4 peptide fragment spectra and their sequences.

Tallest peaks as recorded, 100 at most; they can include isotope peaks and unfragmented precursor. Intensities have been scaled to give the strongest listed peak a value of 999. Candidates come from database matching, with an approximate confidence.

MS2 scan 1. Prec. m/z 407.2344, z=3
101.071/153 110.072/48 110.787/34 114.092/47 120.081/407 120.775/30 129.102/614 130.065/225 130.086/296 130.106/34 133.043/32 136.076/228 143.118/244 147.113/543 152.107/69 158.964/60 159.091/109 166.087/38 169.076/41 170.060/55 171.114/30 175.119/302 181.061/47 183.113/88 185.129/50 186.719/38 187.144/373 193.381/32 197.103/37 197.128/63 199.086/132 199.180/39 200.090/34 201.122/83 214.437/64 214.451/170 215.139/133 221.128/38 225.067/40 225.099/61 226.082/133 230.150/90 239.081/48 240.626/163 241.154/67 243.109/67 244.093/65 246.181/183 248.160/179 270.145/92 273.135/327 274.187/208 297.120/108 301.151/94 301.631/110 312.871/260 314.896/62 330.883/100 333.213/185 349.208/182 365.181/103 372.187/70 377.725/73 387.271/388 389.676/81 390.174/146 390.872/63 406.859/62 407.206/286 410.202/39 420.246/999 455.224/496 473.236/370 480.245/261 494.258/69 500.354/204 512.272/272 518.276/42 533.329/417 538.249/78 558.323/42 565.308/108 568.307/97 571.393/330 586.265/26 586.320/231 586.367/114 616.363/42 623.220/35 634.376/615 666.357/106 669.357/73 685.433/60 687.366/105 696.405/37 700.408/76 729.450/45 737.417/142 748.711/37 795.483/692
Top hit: KGDATLTISSVK, probability 0.99
Fragment ions: 147.113 is y1, 246.181 is y2, 333.213 is y3, 420.246 is y4, 533.329 is y5, 634.376 is y6, 301.151 is b3, 372.187 is b4, 473.236 is b5, 586.320 is b6, 687.366 is b7, 129.102 is y1-H2O, 130.086 is y1-NH3, 616.363 is y6-H2O, 729.450 is y7-H2O, 455.224 is b5-H2O, 568.307 is b6-H2O, 669.357 is b7-H2O, 558.323 is a6, 244.093 is internal-GDA, 130.106 is y1-H2O iso1

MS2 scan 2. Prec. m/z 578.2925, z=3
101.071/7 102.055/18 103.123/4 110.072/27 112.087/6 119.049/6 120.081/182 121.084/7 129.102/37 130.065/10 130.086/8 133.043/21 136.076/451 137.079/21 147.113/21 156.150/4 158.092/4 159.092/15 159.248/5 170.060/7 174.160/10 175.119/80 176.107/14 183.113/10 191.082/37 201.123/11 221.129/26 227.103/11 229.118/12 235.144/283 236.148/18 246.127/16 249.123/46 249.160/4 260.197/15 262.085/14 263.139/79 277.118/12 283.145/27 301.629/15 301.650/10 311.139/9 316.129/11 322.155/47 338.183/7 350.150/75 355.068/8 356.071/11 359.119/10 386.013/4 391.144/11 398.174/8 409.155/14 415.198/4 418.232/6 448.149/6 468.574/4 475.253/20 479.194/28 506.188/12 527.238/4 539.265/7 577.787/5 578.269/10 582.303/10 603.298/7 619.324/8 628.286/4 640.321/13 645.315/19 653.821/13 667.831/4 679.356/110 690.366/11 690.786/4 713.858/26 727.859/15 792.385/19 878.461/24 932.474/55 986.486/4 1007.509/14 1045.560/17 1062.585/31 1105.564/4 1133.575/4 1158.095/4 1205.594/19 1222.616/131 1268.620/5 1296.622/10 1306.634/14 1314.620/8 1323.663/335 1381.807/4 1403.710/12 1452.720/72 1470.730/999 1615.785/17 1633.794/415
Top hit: VYFTC(cam)INRPPFYR, probability 0.99
Fragment ions: 175.119 is y1, 338.183 is y2, 582.303 is y4, 679.356 is y5, 418.232 is y6++, 475.253 is y7++, 1062.585 is y8, 1222.616 is y9, 1323.663 is y10, 1470.730 is y11, 1633.794 is y12, 263.139 is b2, 158.092 is y1-NH3, 283.145 is y4-NH3++, 932.474 is y7-NH3, 1045.560 is y8-NH3, 1205.594 is y9-NH3, 603.298 is y9-NH3++, 1306.634 is y10-NH3, 653.821 is y10-NH3++, 1452.720 is y11-H2O, 1615.785 is y12-H2O, 235.144 is a2, 221.129 is internal-FT-CO, 249.123 is internal-FT, 262.085 is internal-TC(cam), 311.139 is internal-YF, 391.144 is internal-FTC(cam)-H2O, 409.155 is internal-FTC(cam), 112.087 is imm. R-NH3, 120.081 is imm. F, 133.043 is imm. C(cam), 136.076 is imm. Y, 121.084 is imm. F iso1, 137.079 is imm. Y iso1, 236.148 is a2 iso1

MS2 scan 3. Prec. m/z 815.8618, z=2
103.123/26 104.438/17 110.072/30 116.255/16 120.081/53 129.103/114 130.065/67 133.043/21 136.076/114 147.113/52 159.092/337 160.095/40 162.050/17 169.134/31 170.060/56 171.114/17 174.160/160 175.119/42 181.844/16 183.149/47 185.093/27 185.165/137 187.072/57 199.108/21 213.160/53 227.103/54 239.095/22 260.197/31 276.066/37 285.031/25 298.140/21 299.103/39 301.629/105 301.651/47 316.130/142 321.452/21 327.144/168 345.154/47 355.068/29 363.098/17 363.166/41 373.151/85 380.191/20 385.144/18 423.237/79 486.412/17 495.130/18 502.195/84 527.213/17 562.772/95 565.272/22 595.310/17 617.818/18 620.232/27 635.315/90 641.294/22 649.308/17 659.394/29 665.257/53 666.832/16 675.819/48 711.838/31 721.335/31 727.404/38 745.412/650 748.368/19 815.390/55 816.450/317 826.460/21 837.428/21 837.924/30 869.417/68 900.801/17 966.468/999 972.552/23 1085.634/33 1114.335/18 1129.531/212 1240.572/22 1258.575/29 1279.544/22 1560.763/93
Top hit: GEWEYPFSPDFTR, probability 0.99
Fragment ions: 175.119 is y1, 423.237 is y3, 635.315 is y5, 869.417 is y7, 966.468 is y8, 1129.531 is y9, 565.272 is y9++, 1258.575 is y10, 187.072 is b2, 373.151 is b3, 502.195 is b4, 665.257 is b5, 1240.572 is y10-H2O, 345.154 is a3, 185.093 is internal-SP, 316.130 is internal-EW, 120.081 is imm. F, 136.076 is imm. Y, 159.092 is imm. W, 160.095 is imm. W iso1

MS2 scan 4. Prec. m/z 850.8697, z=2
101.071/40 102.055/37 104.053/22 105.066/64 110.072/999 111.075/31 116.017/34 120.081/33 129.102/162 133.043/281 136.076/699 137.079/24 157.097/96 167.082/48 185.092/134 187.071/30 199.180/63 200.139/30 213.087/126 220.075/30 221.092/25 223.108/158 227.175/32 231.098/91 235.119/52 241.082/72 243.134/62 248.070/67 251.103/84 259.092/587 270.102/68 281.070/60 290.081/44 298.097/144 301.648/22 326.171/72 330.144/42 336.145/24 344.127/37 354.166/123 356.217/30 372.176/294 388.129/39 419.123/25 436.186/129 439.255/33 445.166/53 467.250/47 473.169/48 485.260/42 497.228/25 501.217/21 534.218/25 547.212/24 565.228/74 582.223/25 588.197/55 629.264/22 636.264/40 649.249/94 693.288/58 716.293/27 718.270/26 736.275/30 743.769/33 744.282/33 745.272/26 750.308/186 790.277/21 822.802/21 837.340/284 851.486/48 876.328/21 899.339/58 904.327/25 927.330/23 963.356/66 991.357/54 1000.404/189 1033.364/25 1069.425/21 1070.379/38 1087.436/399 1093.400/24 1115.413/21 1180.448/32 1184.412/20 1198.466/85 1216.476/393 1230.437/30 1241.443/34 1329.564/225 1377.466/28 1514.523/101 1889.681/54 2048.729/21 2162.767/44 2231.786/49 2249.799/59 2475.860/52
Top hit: EEIIESYSGGAEC(cam)EK, probability 0.99
Fragment ions: 436.186 is y3, 565.228 is y4, 636.264 is y5, 693.288 is y6, 750.308 is y7, 837.340 is y8, 1000.404 is y9, 1087.436 is y10, 1216.476 is y11, 1329.564 is y12, 259.092 is b2, 372.176 is b3, 485.260 is b4, 129.102 is y1-H2O, 1069.425 is y10-H2O, 1198.466 is y11-H2O, 241.082 is b2-H2O, 354.166 is b3-H2O, 467.250 is b4-H2O, 102.055 is a1, 231.098 is a2, 199.180 is internal-II-CO, 223.108 is internal-SY-CO, 227.175 is internal-II, 243.134 is internal-EI, 251.103 is internal-SY, 290.081 is internal-EC(cam), 356.217 is internal-EII, 419.123 is internal-EC(cam)E, 133.043 is imm. C(cam), 136.076 is imm. Y, 137.079 is imm. Y iso1

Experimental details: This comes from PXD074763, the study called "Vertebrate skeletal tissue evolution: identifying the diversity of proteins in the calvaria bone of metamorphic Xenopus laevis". The specimen is from Xenopus laevis. Stage NF60 calvaria cleaned with collagenase/trypsin and dried, chondroitinase-treated, then extracted sequentially with 4 M guanidine (E1) and 0.5 M EDTA (E2). SP3 cleanup and trypsin digestion, reversed-phase nanoLC on UltiMate 3000 with Q Exactive HF-X, HCD. Digestion enzyme: trypsin. MS used: Q Exactive HF-X. Multiply charged fragments may be listed at their singly charged m/z, since the data were charge-deconvoluted.